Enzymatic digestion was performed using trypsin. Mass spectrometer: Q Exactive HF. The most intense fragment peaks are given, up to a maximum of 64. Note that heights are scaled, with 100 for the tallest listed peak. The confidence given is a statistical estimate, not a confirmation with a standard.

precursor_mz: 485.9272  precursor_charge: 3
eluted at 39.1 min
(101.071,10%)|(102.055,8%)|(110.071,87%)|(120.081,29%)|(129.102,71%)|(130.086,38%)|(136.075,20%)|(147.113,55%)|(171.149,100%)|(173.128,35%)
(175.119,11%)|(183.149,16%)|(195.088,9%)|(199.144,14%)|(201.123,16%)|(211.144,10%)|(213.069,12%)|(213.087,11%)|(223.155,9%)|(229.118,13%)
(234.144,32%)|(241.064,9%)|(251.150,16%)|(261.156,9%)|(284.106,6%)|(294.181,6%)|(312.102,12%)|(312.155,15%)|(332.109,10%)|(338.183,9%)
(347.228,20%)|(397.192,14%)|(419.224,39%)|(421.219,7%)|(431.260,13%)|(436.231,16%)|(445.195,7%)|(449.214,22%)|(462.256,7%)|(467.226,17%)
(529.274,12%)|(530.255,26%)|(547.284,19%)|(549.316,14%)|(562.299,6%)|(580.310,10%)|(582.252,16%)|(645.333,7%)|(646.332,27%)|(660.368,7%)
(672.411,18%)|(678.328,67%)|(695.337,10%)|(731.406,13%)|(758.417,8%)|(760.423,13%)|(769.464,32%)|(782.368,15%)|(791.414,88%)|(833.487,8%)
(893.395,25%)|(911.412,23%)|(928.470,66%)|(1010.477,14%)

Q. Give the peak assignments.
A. {"147.11": "y1+ +K", "234.14": "y2+ +S", "347.23": "y3+ +L", "462.26": "y4+ +D", "678.33": "y6+ +SE", "791.41": "y7+ +L", "928.47": "y8+ +H", "199.14": "b2+ +VV", "129.10": "y1-H2O+", "130.09": "y1-NH3+", "646.33": "b12-H2O++", "171.15": "a2+", "173.13": "internal TV-CO", "201.12": "internal TV", "223.16": "internal HL-CO", "229.12": "internal VE", "251.15": "internal HL", "332.11": "internal SED", "338.18": "internal TVH", "445.20": "internal LSED", "467.23": "internal ETVH", "102.06": "Imm-E", "110.07": "Imm-H"}

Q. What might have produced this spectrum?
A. VVETVHLSEDLSK
Assignment confidence: secure
Other possibilities: none found